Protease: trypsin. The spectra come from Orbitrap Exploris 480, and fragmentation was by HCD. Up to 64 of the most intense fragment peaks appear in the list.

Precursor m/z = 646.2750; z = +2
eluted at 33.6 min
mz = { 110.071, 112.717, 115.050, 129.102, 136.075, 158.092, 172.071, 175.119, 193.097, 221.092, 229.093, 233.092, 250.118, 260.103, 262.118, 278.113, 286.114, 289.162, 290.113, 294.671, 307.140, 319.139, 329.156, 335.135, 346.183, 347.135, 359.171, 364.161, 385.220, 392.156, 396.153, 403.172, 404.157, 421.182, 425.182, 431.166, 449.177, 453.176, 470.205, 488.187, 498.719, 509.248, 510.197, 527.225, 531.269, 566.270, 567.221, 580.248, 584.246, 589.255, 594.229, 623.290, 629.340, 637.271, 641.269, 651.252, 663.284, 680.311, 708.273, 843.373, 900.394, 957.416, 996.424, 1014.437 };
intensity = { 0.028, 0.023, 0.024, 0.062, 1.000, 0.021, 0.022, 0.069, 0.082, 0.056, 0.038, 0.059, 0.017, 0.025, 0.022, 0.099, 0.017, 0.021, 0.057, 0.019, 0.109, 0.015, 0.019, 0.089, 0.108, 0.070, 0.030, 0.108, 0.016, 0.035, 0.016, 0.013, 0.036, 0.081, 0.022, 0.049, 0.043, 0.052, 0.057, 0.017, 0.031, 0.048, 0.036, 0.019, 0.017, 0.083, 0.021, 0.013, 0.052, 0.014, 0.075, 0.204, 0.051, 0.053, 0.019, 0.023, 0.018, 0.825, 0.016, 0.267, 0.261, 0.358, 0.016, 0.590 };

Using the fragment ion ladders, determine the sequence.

A neutral mass of 1290.535 Da follows from the precursor at m/z 646.2750 with charge 2+.

We read the y series from the C-terminus, starting from water plus a proton (19.018):
y1 175.119: +156.101 = R
y? 289.162: +114.043 = possibly N, or G + G
y? 346.183: +57.021 = G
y? 509.248: +163.065 = Y
y? 566.270: +57.022 = G
y? 623.290: +57.020 = G
y? 680.311: +57.021 = G
y? 843.373: +163.062 = Y
y? 900.394: +57.021 = G
y? 957.416: +57.022 = G
y? 1014.437: +57.021 = G
From the final y ion to the whole peptide (MH+): 277.11 = perhaps N + Y (order unknown)

b-ion series, N-terminus onward, starting at 1.007 (a proton):
b? 115.050: +114.043 = possibly N, or G + G
b? 278.113: +163.063 = Y
b? 335.135: +57.022 = G
b? 392.156: +57.021 = G
b? 449.177: +57.021 = G

Together the steps give {114.043}YGGGYGGGYG{114.043}R, with each open stretch written as its mass.

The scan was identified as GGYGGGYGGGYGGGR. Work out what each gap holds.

114.043 = GG (calculated 114.043)
114.043 = GG (calculated 114.043)
Whole peptide: calculated 1290.538 Da, measured 1290.535.

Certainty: very strong
Explained peaks: 115.050 b2, 136.075 imm(Y), 158.092 y1-NH3, 172.071 int(GGG), 175.119 y1, 193.097 int(GY-CO), 221.092 int(GY), 250.118 a3, 260.103 b3-H2O, 278.113 b3, 289.162 y3, 307.140 a4, 329.156 y4-NH3, 335.135 b4, 346.183 y4, 364.161 a5, 392.156 b5, 421.182 a6, 431.166 b6-H2O, 449.177 b6, 509.248 y5, 566.270 y6, 589.255 y13++, 594.229 b7-H2O, 623.290 y7, 637.271 prec-H2O++, 651.252 b8-H2O, 663.284 y8-NH3, 680.311 y8, 708.273 b9-H2O, 843.373 y9, 900.394 y10, 957.416 y11, 1014.437 y12